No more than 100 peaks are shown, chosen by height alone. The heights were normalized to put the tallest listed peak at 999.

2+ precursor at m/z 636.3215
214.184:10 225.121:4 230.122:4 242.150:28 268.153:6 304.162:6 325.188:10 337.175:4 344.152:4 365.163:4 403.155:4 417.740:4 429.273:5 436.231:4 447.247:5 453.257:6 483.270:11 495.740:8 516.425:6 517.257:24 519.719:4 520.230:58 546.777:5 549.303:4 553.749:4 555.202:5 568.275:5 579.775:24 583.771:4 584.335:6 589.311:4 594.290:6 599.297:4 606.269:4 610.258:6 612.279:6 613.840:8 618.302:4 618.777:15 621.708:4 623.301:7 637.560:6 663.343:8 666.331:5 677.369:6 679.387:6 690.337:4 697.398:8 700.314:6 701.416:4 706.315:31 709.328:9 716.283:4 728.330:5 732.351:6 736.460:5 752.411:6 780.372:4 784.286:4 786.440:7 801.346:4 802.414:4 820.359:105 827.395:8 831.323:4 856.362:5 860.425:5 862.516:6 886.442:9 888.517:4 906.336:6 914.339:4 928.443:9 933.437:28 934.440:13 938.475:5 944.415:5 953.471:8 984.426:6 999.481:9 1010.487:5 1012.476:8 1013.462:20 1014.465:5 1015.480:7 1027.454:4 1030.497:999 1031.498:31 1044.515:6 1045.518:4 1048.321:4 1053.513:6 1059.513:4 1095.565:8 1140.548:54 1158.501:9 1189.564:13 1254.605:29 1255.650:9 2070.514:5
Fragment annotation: 225.121 is b2-NH3; 242.150 is b2; 304.162 is y2; 325.188 is internal-PLN; 520.230 is y4; 549.303 is b5-NH3; 579.775 is y9++; 706.315 is y5; 752.411 is b6; 820.359 is y6; 933.437 is y7; 934.440 is y7 isotope; 1012.476 is y8-H2O; 1013.462 is y8-NH3; 1014.465 is y8-NH3 isotope; 1030.497 is y8; 1031.498 is y8 isotope; 1140.548 is y9-H2O
Suggested sequence: IQPLNWSEER
Est. probability: 0.99
Mods: none
Elemental formula: C56H86N16O18
Monoisotopic mass: 1270.6306 Da
Precursor mass error: -1.7 ppm
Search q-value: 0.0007
Precursor neutral mass: 1270.628 Da

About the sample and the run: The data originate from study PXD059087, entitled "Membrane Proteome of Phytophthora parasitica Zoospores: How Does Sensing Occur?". The sample derives from Phytophthora nicotianae. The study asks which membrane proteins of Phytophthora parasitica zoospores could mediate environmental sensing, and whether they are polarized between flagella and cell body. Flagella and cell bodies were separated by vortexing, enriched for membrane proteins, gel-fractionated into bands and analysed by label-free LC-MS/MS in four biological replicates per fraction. Conditions of this sample: material: zoospore cell body membrane fraction; time: zoospore stage; medium: V8 liquid medium, then 2% water agar for 7 days, zoospores released in water; extract: membrane-enriched (Mem-PER), SDS-PAGE gel band in-gel tryptic digest. Enzymatic digestion was performed using trypsin. Instrument used: timsTOF Pro.